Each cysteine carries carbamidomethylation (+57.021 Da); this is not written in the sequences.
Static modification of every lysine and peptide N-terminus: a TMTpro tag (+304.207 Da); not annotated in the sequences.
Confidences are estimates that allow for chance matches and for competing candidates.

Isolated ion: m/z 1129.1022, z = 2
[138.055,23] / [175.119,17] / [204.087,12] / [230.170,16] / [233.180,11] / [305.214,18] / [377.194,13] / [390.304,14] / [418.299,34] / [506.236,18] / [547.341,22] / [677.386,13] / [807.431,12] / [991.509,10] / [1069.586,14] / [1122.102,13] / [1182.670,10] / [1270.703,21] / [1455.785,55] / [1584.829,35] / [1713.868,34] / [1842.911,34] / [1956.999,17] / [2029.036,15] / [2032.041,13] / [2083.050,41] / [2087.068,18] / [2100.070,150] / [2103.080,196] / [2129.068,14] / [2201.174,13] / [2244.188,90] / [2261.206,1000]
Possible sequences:
1. LEEEGQSLKEEMAR - 90%
Mods: only the fixed ones; Elemental formula: C83[13C]14H163N21[15N]4O33S; Cleavages seen: 5 of 13; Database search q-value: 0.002; Protein: Glial fibrillary acidic protein (Gfap, P47819); Protein positions: 329-342; Protein's organism: Rattus norvegicus; Measured neutral mass: 2256.190 Da; Residues whose order the peaks leave open: E3-E10, M12-A13
Ion assignments:
175.119,y1+
305.214,whole tag
377.194,y3+
390.304,a1+
418.299,b1+
506.236,y4+
547.341,b2+
2083.050,b13+

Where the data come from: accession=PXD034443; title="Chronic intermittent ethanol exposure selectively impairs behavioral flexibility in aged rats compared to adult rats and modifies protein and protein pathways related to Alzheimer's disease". The analysed material came from Rattus norvegicus. The sample: material: hippocampus; time: aged (70 weeks old at start); tmt mix: ethanol gavage and water gavage rats; fraction: 15. The proteins underwent trypsin digestion. The instrument used was Q Exactive HF.